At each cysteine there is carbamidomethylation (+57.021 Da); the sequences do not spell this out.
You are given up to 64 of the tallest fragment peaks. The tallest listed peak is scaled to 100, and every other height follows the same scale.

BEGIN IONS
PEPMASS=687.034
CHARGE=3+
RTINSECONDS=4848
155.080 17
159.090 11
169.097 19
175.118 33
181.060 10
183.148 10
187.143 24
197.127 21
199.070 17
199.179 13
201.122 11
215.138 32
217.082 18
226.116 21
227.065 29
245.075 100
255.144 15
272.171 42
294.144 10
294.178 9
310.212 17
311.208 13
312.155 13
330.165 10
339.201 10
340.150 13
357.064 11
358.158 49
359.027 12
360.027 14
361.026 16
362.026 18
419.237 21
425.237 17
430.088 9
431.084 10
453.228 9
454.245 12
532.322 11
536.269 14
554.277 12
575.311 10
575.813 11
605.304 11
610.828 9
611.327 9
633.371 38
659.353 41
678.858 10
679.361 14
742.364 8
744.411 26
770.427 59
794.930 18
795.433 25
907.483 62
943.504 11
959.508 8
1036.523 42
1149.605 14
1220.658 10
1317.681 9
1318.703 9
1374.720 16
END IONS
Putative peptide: EDLLTLGPALEHHTLFPR, probability 99%
Chemical formula: C94H147N25O27; Bonds covered: 16 of 17; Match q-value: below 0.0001; Source protein: Diaminopimelate epimerase (dapF, A0A0K2G7Y1); Observed mass: 2058.080 Da; Stretches of unproven order: E1-D2
Identified fragments: 155.080 -> internal GP, 169.097 -> internal PA, 175.118 -> y1, 187.143 -> internal LT-28, 197.127 -> internal LT-18, 215.138 -> internal LT, 217.082 -> a2, 226.116 -> internal GPA, 227.065 -> b2-18, 245.075 -> b2, 255.144 -> y2-17, 272.171 -> y2, 330.165 -> a3, 339.201 -> internal LGPA, 340.150 -> b3-18, 358.158 -> b3, 419.237 -> y3, 453.228 -> b4-18, 454.245 -> y7(2+), 532.322 -> y4, 554.277 -> b5-18, 575.311 -> y9(2+), 575.813 -> y9(2+) M+1, 610.828 -> y10(2+), 611.327 -> y10(2+) M+1, 633.371 -> y5, 659.353 -> y11(2+), 678.858 -> y12-18(2+), 679.361 -> y12-17(2+), 744.411 -> y13(2+), 770.427 -> y6, 794.930 -> y14(2+), 795.433 -> y14(2+) M+1, 907.483 -> y7, 1036.523 -> y8, 1149.605 -> y9, 1220.658 -> y10, 1317.681 -> y11, 1374.720 -> y12

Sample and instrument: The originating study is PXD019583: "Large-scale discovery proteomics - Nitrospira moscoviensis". The biological material was derived from Nitrospira moscoviensis. Enzyme used for proteolysis: trypsin. Instrument for these spectra: Q Exactive.